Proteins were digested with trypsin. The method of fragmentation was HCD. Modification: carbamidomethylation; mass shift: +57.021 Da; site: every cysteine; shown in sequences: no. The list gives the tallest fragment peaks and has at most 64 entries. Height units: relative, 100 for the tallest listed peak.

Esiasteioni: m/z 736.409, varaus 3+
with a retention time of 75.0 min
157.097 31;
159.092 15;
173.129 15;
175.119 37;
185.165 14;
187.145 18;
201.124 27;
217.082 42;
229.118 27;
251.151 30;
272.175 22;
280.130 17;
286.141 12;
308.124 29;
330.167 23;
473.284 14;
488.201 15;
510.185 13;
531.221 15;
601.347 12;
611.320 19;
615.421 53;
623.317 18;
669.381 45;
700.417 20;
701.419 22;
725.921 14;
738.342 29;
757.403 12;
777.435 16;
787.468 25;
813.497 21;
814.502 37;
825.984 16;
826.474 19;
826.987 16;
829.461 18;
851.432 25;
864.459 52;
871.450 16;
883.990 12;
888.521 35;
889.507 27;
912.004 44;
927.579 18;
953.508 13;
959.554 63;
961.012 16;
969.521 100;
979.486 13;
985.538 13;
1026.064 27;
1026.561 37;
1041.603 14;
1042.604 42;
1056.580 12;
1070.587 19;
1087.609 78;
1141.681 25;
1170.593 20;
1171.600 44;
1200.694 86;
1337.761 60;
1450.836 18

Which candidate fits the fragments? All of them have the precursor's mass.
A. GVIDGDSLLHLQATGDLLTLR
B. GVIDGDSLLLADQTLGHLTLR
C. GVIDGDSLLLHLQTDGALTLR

(A)

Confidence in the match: 0.99
Ions assigned: 157.097 b2 | 173.129 internal SL-CO | 175.119 y1 | 201.124 internal SL | 229.118 internal ID | 251.151 internal LH | 286.141 internal IDG | 615.421 y5 | 669.381 y12++ | 725.921 y13++ | 787.468 y7 | 825.984 y15++ | 888.521 y8 | 912.004 y17++ | 959.554 y9 | 961.012 y18-NH3++ | 969.521 y18++ | 1026.064 y19++ | 1026.561 y19++ 13C | 1070.587 y10-NH3 | 1087.609 y10 | 1200.694 y11 | 1337.761 y12 | 1450.836 y13
Further peaks fit a co-eluting peptide: SEIVDILVQGLQR (2+, m/z 735.42): 217.082 b2 | 330.167 b3 | 473.284 y4 | 601.347 y5 | 700.417 y6 | 813.497 y7 | 1041.603 y9